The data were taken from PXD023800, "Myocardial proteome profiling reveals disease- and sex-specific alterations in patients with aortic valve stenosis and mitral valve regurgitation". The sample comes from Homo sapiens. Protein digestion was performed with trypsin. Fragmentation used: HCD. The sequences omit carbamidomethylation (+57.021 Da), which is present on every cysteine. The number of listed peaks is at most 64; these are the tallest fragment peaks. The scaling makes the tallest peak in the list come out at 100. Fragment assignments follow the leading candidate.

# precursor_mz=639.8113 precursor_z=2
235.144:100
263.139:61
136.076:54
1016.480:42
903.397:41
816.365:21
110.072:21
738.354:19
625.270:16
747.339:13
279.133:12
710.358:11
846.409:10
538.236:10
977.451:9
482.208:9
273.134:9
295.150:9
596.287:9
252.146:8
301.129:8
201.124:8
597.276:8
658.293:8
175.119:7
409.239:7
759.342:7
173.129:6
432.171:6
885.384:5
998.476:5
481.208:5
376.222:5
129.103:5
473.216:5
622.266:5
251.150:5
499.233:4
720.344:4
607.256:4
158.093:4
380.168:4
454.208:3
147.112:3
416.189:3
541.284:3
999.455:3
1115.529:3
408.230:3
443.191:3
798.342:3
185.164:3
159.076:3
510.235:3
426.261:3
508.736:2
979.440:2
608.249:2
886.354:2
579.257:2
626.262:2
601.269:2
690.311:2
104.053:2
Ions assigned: y2 +PY at 279.133, y3 +H at 416.189, y4 +G at 473.216, y5 +Q at 601.269, y6 +G at 658.293, y7 +T at 759.342, y7++ at 380.168, y8 +G at 816.365, y9 +S at 903.397, y10 +L at 1016.480, y10++ at 508.736, y11 +V at 1115.529, b2 +YV at 263.139, b3 +L at 376.222, y8-H2O at 798.342, y9-H2O at 885.384, y9-NH3 at 886.354, y9-H2O++ at 443.191, y10-H2O at 998.476, y10-NH3 at 999.455, b9-NH3 at 846.409, a2 at 235.144, internal GT at 159.076, internal LS-CO at 173.129, internal LS at 201.124, imm H at 110.072, imm Y at 136.076
Top candidate: YVLSGTGQGHPY
How sure: 0.99
Modifications: none; Error: +3.1 ppm; Bond coverage: 10 of 11; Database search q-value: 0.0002; Protein's organism: Homo sapiens; Neutral mass: 1277.608 Da; Specificity: one end was not made by the enzyme